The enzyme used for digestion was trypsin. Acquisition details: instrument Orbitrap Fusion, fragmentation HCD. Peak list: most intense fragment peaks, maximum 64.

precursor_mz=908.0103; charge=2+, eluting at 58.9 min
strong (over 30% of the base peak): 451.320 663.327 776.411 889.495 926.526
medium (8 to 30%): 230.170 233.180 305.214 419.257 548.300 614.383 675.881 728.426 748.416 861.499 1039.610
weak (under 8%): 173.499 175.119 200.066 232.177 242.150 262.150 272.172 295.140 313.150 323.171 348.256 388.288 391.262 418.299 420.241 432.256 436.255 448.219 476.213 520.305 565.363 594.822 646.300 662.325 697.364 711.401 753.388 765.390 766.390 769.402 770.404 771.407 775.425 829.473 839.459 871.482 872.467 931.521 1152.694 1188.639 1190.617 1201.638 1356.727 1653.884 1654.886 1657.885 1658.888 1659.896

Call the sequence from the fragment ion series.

Charge 2+ and m/z 908.0103 put the neutral mass of the precursor at 1814.006 Da.

y ions read from the C-terminal end; the starting point is water plus a proton (19.018):
y1 451.320: +432.302 = K(+304.21)
y2 614.383: +163.063 = Y
y3 728.426: +114.043 = N
y4 829.473: +101.047 = T
y5 926.526: +97.053 = P
y6 1039.610: +113.084 = L/I
y7 1152.694: +113.084 = L/I
Intact peptide (MH+) less the final y ion: 662.32 = a stretch that the mass alone does not identify

b series, read from the N-terminus, beginning at a proton (1.007):
b1 419.257: +418.250 = N with the terminal +304.21
b2 548.300: +129.043 = E
b3 663.327: +115.027 = D
b4 776.411: +113.084 = L/I
b5 889.495: +113.084 = L/I
b ion 1201.638: +312.143 = a stretch that the mass alone does not identify
Remainder from the last b ion to MH+ minus water: 595.36 = a gap that fits K(+304.21) + Y (order open)

The sequence assigned to this spectrum is (+304.21)-NEDIIPTNYK(+304.21), and its computed mass is 1814.007 Da. Caveat: nothing in these steps tells L from I.

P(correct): 99%
Identified fragments: 451.320 y1, 614.383 y2, 728.426 y3, 829.473 y4, 926.526 y5, 1039.610 y6, 520.305 y6++, 1152.694 y7, 419.257 b1, 548.300 b2, 663.327 b3, 776.411 b4, 889.495 b5, 1201.638 b8, 711.401 y3-NH3, 646.300 b3-NH3, 871.482 b5-H2O, 872.467 b5-NH3, 391.262 a1, 748.416 a4, 861.499 a5, 295.140 int. PTN-H2O, 313.150 int. PTN, 476.213 int. PTNY, 305.214 intact tag